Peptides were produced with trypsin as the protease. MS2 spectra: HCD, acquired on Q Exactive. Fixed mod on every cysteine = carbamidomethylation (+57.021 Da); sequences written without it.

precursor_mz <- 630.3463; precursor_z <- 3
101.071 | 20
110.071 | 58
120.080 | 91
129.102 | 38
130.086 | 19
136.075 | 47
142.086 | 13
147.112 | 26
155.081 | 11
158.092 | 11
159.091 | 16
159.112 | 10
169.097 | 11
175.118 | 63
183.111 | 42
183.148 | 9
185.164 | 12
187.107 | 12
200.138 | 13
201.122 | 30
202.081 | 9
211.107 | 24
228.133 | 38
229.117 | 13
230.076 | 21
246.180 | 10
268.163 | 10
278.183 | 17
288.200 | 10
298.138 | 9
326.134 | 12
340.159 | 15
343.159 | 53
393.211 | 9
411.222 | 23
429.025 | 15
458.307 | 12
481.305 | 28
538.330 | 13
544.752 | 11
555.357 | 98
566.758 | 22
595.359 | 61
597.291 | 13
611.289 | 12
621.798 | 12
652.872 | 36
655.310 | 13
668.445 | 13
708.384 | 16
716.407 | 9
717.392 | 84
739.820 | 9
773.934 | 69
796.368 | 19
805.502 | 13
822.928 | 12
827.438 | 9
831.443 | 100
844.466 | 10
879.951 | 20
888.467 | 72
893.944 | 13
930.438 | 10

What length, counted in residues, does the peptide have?
Number of residues: 16.

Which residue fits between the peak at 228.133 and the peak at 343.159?
The residue mass of aspartate (D) is 115.027, which matches the gap of 115.026.

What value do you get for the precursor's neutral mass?
Result 1888.017 Da; calc: (m/z − 1.00728) × 3.

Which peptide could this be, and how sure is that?
LNDIEDVERHLPGLLR
Confidence in the match: 0.99

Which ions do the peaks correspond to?
y14^2 = 831.443; y5 = 555.357; y12^2 = 717.392; y15^2 = 888.467; y13^2 = 773.934; y1 = 175.118; y10^2 = 595.359; Imm-H = 110.071; b3 = 343.159; b2 = 228.133; y11^2 = 652.872; int(DI-28) = 201.122; y8^2 = 481.305; b2-17 = 211.107; int(ND) = 230.076; y15-17^2 = 879.951; y5^2 = 278.183; y12-18^2 = 708.384; y7 = 805.502; y6 = 668.445; int(DI) = 229.117; a2 = 200.138; y5-17 = 538.330; y4 = 458.307; b10^2 = 611.289; y14-17^2 = 822.928; b3-17 = 326.134; y1-17 = 158.092; int(PG) = 155.081; y2 = 288.200; int(LPG) = 268.163; int(ND-28) = 202.081

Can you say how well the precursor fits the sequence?
Using the theoretical m/z of 630.3462, one obtains an error of +0.2 ppm.

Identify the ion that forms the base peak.
m/z 831.443 corresponds to y14^2, i.e. the last 14 residues (DIEDVERHLPGLLR), charge 2+.

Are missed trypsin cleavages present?
The enzyme failed to cut after R9, giving a count of 1.